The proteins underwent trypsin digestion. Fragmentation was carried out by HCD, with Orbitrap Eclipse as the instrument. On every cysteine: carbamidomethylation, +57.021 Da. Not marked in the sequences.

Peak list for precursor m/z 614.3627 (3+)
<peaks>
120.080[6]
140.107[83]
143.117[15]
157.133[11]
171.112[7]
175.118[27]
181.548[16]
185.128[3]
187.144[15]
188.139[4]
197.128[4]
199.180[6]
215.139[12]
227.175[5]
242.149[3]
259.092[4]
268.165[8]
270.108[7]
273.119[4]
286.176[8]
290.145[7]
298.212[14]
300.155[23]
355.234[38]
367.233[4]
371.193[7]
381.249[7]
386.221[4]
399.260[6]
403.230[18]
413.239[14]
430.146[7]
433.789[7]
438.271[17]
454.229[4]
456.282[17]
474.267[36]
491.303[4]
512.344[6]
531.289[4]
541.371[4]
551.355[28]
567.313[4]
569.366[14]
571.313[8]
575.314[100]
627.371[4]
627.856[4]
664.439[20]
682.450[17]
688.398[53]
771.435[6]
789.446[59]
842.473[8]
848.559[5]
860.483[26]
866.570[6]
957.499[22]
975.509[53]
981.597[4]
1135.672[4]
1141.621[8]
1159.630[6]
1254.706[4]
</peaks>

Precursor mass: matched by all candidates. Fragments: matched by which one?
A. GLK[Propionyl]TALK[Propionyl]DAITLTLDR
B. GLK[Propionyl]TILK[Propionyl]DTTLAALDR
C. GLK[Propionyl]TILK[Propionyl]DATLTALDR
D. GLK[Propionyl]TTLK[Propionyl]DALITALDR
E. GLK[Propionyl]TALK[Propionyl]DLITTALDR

C
How many b and y ions match? 6 for A, 16 for B, 19 for C, 9 for D and 9 for E.

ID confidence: very likely
Labelled peaks: 175.118 y1 +R | 290.145 y2 +D | 403.230 y3 +L | 474.267 y4 +A | 575.314 y5 +T | 688.398 y6 +L | 789.446 y7 +T | 860.483 y8 +A | 975.509 y9 +D | 1159.630 y10 +K[Propionyl] | 171.112 b2 +GL | 355.234 b3 +K[Propionyl] | 456.282 b4 +T | 569.366 b5 +I | 682.450 b6 +L | 866.570 b7 +K[Propionyl] | 433.789 b7++ | 981.597 b8 +D | 491.303 b8++ | 273.119 y2-NH3 | 771.435 y7-H2O | 386.221 y7-H2O++ | 842.473 y8-H2O | 957.499 y9-H2O | 1141.621 y10-H2O | 571.313 y10-H2O++ | 1254.706 y11-H2O | 627.856 y11-H2O++ | 438.271 b4-H2O | 551.355 b5-H2O | 664.439 b6-H2O | 848.559 b7-H2O | 1135.672 b10-H2O | 143.117 a2 | 541.371 a5 | 157.133 AL-CO internal | 185.128 AL internal | 187.144 TI-CO internal | 197.128 TI-H2O internal | 199.180 IL-CO internal | 215.139 TI internal | 227.175 IL internal | 268.165 K[Propionyl]T-H2O internal | 286.176 K[Propionyl]T internal | 298.212 LK[Propionyl] internal | 300.155 K[Propionyl]D internal | 371.193 K[Propionyl]DA internal | 381.249 LK[Propionyl]T-H2O internal | 399.260 LK[Propionyl]T internal | 413.239 LK[Propionyl]D internal | 512.344 LK[Propionyl]TI internal